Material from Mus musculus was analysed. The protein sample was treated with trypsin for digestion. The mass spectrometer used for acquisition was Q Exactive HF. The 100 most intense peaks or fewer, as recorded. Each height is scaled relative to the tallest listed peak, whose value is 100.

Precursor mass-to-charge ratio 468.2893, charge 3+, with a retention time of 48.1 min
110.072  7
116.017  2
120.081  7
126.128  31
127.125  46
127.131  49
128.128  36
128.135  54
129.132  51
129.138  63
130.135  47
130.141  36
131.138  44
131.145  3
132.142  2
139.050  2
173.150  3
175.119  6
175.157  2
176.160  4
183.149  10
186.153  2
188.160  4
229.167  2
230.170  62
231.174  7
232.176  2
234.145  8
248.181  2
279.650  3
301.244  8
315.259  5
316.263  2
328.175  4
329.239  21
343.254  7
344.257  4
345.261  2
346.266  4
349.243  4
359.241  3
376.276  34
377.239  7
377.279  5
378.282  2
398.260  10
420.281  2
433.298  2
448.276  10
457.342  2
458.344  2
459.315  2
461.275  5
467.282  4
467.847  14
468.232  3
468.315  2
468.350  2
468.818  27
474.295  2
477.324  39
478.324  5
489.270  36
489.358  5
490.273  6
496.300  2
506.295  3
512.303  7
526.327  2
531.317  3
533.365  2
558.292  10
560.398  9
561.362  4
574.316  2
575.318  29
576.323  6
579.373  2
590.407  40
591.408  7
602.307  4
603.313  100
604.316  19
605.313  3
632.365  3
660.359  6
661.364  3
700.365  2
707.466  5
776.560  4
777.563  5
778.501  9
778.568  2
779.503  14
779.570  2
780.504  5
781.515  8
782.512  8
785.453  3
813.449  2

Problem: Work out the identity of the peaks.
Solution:
| m/z | ion |
|---|---|
| 376.276 | y1 |
| 477.324 | y2 |
| 590.407 | y3 |
| 329.239 | b1 |
| 489.270 | b2 |
| 603.313 | b3 |
| 700.365 | b4 |
| 813.449 | b5 |
| 459.315 | y2-H2O |
| 301.244 | a1 |
| 461.275 | a2 |
| 575.318 | a3 |
| 785.453 | a5 |
| 230.170 | intact tag |
| 126.128 | tag reporter |
| 127.125 | tag reporter |
| 127.131 | tag reporter |
| 128.128 | tag reporter |
| 128.135 | tag reporter |
| 129.132 | tag reporter |
| 129.138 | tag reporter |
| 130.135 | tag reporter |
| 130.141 | tag reporter |
| 131.138 | tag reporter |
| 131.145 | tag reporter |
| 132.142 | tag reporter 13C |
| 231.174 | intact tag 13C |
| 232.176 | intact tag 13C2 |
| 377.279 | y1 13C |
| 378.282 | y1 13C2 |
| 478.324 | y2 13C |
| 490.273 | b2 13C |
| 576.323 | a3 13C |
| 591.408 | y3 13C |
| 604.316 | b3 13C |

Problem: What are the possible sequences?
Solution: [TMT6plex]-VC[Carbamidomethyl]NPIITK[TMT6plex]
Confidence in the match: near certain, 99%

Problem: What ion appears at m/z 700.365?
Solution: What appears at m/z 700.365 is b4, namely the first 4 residues (VCNP), charge 1+.

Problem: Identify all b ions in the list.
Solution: b1, b2, b3, b4 and b5.

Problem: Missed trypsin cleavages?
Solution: None were missed.